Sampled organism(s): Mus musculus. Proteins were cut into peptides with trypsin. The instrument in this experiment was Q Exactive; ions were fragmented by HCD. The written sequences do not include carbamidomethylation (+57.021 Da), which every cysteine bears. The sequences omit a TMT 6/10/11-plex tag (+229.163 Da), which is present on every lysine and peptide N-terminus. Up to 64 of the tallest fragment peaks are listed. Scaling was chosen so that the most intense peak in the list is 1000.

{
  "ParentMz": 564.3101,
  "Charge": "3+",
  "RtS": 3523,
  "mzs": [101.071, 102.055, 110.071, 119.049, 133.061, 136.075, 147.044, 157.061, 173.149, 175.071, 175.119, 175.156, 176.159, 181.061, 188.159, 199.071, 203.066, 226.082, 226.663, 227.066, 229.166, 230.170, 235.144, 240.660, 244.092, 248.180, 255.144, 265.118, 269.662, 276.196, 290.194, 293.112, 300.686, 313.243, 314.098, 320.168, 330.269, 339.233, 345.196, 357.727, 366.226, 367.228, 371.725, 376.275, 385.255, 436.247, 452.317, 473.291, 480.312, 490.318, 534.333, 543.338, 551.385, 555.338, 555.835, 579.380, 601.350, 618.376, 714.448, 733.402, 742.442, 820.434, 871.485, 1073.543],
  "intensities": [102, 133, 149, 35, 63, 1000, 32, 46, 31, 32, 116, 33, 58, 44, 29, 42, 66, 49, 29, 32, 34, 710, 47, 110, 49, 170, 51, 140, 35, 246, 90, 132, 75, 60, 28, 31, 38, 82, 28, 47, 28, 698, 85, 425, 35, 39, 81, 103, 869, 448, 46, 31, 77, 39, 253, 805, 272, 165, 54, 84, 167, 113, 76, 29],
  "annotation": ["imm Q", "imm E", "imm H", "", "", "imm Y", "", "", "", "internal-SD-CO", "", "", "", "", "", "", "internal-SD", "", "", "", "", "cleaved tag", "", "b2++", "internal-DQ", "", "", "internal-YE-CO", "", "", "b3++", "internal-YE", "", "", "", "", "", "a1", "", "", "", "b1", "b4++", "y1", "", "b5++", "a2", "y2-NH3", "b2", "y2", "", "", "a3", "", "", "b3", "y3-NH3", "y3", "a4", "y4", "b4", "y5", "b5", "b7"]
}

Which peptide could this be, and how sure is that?
1. HLVYESDQNK [high, 99%]

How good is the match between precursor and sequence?
The error is -0.4 ppm relative to the theoretical m/z of 564.3103.